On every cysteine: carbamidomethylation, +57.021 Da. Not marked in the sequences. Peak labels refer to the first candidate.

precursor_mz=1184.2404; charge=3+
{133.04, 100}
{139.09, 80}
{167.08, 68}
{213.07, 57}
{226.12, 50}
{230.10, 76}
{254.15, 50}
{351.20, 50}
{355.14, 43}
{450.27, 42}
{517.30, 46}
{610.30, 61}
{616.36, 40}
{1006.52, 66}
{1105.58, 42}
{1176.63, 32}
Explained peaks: 133.04: a1+, 226.12: int. PQ, 230.10: a2+, 254.15: int. PGV, 351.20: int. PPGV, 355.14: b3+, 450.27: int. PPGVV, 517.30: y4+, 610.30: b6+, 616.36: y5+, 1006.52: y8+, 1105.58: y9+, 1176.63: y10+
Best hit: CPPGVVPACHNSEDTVTISGPQAAVNEFVEQLK
Match probability: 60%

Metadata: The analysed material came from Rattus norvegicus. The proteins had been digested by trypsin.